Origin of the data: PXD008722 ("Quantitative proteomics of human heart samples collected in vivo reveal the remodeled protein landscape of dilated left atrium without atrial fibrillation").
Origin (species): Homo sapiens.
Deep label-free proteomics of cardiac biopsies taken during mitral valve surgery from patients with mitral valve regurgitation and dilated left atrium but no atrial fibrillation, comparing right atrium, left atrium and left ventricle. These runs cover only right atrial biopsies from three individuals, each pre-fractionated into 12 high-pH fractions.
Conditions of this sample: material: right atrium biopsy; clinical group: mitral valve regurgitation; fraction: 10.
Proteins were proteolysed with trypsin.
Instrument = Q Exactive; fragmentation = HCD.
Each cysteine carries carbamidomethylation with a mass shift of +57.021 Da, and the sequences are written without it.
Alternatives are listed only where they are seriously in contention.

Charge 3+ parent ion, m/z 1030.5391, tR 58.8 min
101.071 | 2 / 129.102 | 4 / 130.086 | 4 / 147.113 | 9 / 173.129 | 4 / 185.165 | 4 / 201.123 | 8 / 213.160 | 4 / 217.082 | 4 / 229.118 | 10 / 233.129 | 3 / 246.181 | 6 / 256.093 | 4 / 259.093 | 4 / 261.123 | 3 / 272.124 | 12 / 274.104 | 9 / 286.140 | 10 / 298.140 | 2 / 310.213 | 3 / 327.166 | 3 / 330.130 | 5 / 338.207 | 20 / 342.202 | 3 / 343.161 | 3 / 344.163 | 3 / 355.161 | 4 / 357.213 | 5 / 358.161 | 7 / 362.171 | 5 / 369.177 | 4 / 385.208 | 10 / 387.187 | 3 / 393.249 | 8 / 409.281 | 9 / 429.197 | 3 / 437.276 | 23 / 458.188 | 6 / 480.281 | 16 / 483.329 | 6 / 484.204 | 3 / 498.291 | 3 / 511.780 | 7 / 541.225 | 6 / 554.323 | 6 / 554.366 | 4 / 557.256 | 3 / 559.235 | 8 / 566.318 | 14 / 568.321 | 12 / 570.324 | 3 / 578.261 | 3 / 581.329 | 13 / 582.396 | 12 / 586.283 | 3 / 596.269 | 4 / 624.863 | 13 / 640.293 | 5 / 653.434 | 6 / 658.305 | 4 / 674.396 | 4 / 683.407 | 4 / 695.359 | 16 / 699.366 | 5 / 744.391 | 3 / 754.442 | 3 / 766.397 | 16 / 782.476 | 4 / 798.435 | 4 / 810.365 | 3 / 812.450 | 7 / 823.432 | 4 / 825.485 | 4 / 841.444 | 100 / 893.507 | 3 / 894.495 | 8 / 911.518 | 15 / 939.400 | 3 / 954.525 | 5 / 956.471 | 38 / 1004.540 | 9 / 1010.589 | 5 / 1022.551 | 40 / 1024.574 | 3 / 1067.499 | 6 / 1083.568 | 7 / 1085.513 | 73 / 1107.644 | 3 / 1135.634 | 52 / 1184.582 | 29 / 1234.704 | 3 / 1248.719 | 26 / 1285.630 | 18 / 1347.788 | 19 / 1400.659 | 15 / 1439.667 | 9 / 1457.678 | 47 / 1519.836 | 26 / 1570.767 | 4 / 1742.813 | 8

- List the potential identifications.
  (-17.03)-QIIVEEAKQILVGDIGDTVEDPYTSFVK
ID confidence: 0.99

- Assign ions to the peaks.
  imm. Q at 101.071, y1-H2O at 129.102, y1-NH3 at 130.086, y1 at 147.113, int TV-CO at 173.129, int IV-CO at 185.165, int TV at 201.123, int IV at 213.160, int DT at 217.082, int VE at 229.118, int PY-CO at 233.129, y2 at 246.181, int GDT-H2O at 256.093, int EE at 259.093, int PY at 261.123, int VGD at 272.124, int GDT at 274.104, int GDI at 286.140, a3 at 310.213, int EEA at 330.130, b3 at 338.207, int IVE at 342.202, int GDIG at 343.161, int PYT-H2O at 344.163, int VEE at 358.161, int PYT at 362.171, int LVGD at 385.208, int IGDT at 387.187, y3 at 393.249, a4 at 409.281, int VEEA at 429.197, b4 at 437.276, y4 at 480.281, int KQIL at 483.329, b9++ at 511.780, b5 at 566.318, b10++ at 568.321, y5 at 581.329, int PYTSF at 596.269, b11++ at 624.863, b12++ at 674.396, b6 at 695.359, y6 at 744.391, b7 at 766.397, y7-H2O at 823.432, y7 at 841.444, b8 at 894.495, y8 at 956.471, b9-H2O at 1004.540, b9 at 1022.551, y9-H2O at 1067.499, y9 at 1085.513, a10 at 1107.644, b10 at 1135.634, y10 at 1184.582, b11 at 1248.719, y11 at 1285.630, b12 at 1347.788, y12 at 1400.659, y13-H2O at 1439.667, y13 at 1457.678, b14 at 1519.836, y14 at 1570.767, y16 at 1742.813